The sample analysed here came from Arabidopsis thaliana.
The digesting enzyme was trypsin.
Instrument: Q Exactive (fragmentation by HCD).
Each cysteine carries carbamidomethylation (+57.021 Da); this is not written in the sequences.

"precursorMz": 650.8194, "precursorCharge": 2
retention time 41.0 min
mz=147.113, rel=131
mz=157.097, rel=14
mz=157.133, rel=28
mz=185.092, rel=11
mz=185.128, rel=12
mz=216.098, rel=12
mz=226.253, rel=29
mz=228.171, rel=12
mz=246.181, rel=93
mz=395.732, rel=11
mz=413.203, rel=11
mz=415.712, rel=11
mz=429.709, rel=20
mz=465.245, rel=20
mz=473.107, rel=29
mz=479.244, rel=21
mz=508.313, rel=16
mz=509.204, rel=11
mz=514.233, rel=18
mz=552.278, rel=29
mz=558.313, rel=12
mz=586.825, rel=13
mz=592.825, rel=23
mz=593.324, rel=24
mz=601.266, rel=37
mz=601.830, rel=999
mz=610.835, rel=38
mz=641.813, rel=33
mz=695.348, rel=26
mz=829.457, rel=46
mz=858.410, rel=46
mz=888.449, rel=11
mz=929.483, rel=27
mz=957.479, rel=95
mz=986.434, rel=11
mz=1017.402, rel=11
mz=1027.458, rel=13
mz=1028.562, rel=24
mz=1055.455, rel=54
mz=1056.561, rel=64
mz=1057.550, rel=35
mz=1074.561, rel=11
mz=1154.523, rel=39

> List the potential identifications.
- SPIDRGS[Phospho]YVVK, 99%

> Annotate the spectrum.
[(147.113, "y1"), (157.097, "a2"), (185.092, "b2"), (228.171, "y2-H2O"), (246.181, "y2"), (395.732, "y7-H3PO4²⁺"), (413.203, "b4"), (429.709, "b8-H3PO4²⁺"), (479.244, "b9-H3PO4²⁺"), (508.313, "y4"), (552.278, "b5-NH3"), (558.313, "y10-H3PO4²⁺"), (601.830, "p-H3PO4²⁺"), (641.813, "p-H2O²⁺"), (695.348, "b7-H3PO4"), (858.410, "b8-H3PO4"), (957.479, "b9-H3PO4"), (986.434, "y8-NH3"), (1027.458, "a9"), (1055.455, "b9"), (1154.523, "b10")]

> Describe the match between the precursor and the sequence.
The deviation from the calculated m/z of 650.8185 is +1.4 ppm.

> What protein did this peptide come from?
Probable leucine-rich repeat receptor-like protein kinase At5g49770 (At5g49770, Q9LT96), residues 833 to 843 (other genes whose proteins hold it: 1).

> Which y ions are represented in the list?
y1, y2 and y4.